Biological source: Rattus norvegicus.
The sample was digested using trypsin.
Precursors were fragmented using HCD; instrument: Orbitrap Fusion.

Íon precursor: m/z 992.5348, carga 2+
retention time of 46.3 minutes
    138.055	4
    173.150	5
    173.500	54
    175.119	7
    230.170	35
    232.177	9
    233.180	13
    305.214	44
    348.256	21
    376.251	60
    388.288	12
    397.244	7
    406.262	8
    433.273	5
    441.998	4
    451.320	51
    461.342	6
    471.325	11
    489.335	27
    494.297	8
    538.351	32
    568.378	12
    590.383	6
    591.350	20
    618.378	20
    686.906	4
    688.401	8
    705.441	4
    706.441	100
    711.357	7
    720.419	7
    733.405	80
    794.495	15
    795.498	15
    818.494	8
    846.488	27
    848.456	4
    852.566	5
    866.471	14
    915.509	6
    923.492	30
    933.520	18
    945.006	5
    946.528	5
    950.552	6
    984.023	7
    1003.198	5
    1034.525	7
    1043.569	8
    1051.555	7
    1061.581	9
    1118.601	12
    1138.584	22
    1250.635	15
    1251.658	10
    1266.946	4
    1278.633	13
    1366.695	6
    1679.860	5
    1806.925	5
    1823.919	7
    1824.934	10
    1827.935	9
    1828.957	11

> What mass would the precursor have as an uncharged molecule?
In daltons, 1983.055, from (m/z − 1.00728) × 2.

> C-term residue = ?
K = lysine.

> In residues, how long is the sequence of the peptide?
13 residues.

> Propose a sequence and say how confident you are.
[TMTpro]-AIEDISQGC[Carbamidomethyl]PASK[TMTpro], 99%

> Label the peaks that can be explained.
305.214 tag ion | 348.256 a1 | 376.251 b1 | 451.320 y1 | 461.342 a2 | 471.325 b2-H2O | 489.335 b2 | 538.351 y2 | 590.383 a3 | 618.378 b3 | 706.441 y4 | 733.405 b4 | 818.494 a5 | 846.488 b5 | 848.456 y5-H2O | 866.471 y5 | 915.509 b6-H2O | 923.492 y6 | 933.520 b6 | 984.023 precursor-NH3++ | 1034.525 y7-NH3 | 1043.569 b7-H2O | 1051.555 y7 | 1061.581 b7 | 1118.601 b8 | 1138.584 y8 | 1250.635 a9 | 1251.658 y9 | 1278.633 b9 | 1366.695 y10